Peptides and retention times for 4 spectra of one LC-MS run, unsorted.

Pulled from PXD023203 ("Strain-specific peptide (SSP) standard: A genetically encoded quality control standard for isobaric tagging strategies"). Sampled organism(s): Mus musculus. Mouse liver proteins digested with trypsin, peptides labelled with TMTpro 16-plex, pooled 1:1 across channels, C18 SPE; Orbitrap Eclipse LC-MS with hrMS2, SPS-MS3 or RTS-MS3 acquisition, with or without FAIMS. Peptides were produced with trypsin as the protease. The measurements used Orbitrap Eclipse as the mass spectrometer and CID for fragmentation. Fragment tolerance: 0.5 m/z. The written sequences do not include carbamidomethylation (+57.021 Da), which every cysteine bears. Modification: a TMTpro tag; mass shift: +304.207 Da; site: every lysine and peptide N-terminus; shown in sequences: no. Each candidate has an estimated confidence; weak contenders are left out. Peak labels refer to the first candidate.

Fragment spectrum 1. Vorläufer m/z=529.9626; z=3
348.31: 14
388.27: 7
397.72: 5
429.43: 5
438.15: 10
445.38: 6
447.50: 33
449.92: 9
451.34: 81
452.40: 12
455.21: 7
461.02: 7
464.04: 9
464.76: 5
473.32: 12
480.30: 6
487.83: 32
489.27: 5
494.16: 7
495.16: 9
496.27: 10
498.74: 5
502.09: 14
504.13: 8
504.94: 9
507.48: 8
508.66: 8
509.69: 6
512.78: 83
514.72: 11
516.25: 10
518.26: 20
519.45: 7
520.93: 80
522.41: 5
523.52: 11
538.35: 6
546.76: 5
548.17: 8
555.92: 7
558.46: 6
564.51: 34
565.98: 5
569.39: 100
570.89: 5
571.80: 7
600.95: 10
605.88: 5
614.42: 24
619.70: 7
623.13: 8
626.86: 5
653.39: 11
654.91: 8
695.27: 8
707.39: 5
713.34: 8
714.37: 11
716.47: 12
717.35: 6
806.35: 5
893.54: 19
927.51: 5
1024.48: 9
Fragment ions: 348.31 = y3++; 447.50 = b5++; 451.34 = y1+; 452.40 = y1+ M+1; 512.78 = b6++; 520.93 = y6++; 548.17 = b2+; 564.51 = y2+; 569.39 = b7++; 695.27 = y3+; 893.54 = b5+; 1024.48 = b6+
Top candidate: NEMDVMIK, probability 0.99
Recorded at 79.7 min

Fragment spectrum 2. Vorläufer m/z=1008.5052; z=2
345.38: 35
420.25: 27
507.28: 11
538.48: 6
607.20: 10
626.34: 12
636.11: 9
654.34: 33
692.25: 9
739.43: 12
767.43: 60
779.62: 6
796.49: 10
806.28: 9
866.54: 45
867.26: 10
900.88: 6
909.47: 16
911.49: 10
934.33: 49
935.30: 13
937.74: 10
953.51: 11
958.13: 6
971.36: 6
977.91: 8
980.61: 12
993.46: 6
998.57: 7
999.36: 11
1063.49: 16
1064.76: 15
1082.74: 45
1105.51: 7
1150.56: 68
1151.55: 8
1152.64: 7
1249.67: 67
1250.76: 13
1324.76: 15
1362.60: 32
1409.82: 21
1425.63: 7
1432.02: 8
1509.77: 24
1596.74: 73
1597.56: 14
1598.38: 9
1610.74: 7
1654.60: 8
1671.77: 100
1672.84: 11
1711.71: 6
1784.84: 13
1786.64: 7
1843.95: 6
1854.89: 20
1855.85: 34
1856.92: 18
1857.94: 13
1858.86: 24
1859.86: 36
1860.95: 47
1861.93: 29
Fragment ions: 345.38 = y3+; 420.25 = b1+; 507.28 = b2+; 626.34 = a3+; 654.34 = b3+; 692.25 = y6+; 739.43 = a4+; 767.43 = b4+; 806.28 = y7+; 866.54 = b5+; 934.33 = y9+; 935.30 = y9+ M+1; 953.51 = b6+; 999.36 = parent-H2O++; 1063.49 = y10+; 1082.74 = b7+; 1150.56 = y11+; 1151.55 = y11+ M+1; 1249.67 = y12+; 1250.76 = y12+ M+1; 1324.76 = b10+; 1362.60 = y13+; 1425.63 = b11+; 1509.77 = y14+; 1596.74 = y15+; 1597.56 = y15+ M+1; 1671.77 = b13+; 1672.84 = b13+ M+1; 1784.84 = b14+
Top candidate: DSFIVSEGANTMDIGR, probability 0.99
Recorded at 84.1 min

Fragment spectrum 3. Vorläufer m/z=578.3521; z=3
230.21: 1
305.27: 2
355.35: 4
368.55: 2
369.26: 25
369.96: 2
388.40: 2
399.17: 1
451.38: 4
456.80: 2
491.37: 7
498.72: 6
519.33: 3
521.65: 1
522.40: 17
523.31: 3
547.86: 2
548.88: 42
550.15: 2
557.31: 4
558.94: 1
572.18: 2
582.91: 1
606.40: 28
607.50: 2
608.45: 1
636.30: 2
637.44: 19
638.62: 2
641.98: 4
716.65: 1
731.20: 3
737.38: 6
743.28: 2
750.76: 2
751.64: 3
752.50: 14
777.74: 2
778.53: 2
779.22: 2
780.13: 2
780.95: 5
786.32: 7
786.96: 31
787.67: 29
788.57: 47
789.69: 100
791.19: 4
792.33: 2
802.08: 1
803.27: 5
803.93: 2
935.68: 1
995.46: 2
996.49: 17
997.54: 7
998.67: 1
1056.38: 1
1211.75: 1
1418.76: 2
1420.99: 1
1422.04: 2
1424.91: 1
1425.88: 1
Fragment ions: 369.26 = b1++; 451.38 = y1+; 491.37 = b3++; 498.72 = y6++; 522.40 = y2+; 523.31 = y2+ M+1; 548.88 = b4++; 606.40 = b5++; 637.44 = y3+; 638.62 = y3+ M+1; 641.98 = b6++; 752.50 = y4+; 996.49 = y6+; 997.54 = y6+ M+1; 1211.75 = b5+
Top candidate: KPFDDAK, probability 0.99
Recorded at 47.9 min

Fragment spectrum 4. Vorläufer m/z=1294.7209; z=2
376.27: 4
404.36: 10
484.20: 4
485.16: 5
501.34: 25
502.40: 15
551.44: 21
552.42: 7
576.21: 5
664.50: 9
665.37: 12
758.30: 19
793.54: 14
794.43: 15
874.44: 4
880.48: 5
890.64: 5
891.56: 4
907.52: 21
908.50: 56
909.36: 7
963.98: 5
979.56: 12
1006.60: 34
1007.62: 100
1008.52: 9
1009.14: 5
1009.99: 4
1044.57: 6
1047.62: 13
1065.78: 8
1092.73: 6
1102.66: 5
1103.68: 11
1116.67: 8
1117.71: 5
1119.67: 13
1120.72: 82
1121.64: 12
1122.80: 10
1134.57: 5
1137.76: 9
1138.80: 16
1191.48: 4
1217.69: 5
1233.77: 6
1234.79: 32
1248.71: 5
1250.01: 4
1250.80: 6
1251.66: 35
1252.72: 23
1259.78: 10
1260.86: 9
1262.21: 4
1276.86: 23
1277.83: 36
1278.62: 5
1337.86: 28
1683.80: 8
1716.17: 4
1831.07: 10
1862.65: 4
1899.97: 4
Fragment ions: 484.20 = y3-NH3+; 501.34 = y3+; 576.21 = b3+; 758.30 = y5+; 1009.14 = b13++; 1233.77 = y10-H2O+; 1251.66 = y10+; 1252.72 = y10+ M+1; 1337.86 = b7+; 1683.80 = y11+; 1716.17 = b11+; 1831.07 = b12+; 1899.97 = y13+
Top candidate: LASLSEKPPAIDWAYYR, probability 0.99
Recorded at 85.3 min